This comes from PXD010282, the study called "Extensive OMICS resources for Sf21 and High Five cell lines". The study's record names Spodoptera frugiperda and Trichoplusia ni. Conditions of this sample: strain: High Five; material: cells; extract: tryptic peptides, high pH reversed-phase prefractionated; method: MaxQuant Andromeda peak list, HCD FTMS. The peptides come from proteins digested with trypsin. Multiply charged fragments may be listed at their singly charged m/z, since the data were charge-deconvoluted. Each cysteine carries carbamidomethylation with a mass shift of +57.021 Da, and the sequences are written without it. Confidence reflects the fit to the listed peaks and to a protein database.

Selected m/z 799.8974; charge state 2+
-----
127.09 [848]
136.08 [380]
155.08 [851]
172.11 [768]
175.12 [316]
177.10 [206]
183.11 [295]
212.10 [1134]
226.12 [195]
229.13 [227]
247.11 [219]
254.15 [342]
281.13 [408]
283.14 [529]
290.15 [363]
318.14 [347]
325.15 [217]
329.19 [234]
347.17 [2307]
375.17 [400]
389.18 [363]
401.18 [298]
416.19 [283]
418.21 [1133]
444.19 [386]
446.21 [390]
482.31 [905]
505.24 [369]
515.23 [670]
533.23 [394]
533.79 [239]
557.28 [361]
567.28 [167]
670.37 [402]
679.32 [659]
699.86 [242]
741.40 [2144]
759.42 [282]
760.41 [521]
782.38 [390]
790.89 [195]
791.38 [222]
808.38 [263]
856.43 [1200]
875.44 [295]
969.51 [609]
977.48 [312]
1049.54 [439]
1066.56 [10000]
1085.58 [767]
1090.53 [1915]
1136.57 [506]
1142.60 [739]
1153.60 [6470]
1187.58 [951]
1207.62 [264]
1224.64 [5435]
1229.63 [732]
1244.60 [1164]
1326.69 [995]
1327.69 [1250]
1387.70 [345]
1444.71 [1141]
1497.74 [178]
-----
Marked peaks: 175.12 y1 +R, 329.19 y3 +GP, 557.28 y5 +NN, 670.37 y6 +L, 741.40 y7 +A, 856.43 y8 +D, 969.51 y9 +L, 1066.56 y10 +P, 533.79 y10^2, 1153.60 y11 +S, 1224.64 y12 +A, 1387.70 y13 +Y, 1444.71 y14 +G, 155.08 b2 +GP, 212.10 b3 +G, 375.17 b4 +Y, 446.21 b5 +A, 533.23 b6 +S, 1049.54 y10-NH3, 1136.57 y11-NH3, 1207.62 y12-NH3, 515.23 b6-H2O, 127.09 a2, 347.17 a4, 418.21 a5, 505.24 a6, 790.89 parent-H2O^2, 791.38 parent-NH3^2, 318.14 PGY internal, 389.18 PGYA internal, 136.08 Y immonium
Call: GPGYASPLDALNNGPR
Reliability: very high, 99%
Precursor error: -2.9 ppm | Matched intensity: 70% | Protein: Methanethiol oxidase (LOC113496966, A0A7E5VV14) | Taxon: Trichoplusia ni | Observed mass: 1597.780 Da | Residues whose order the peaks leave open: G1-P2, G14-P15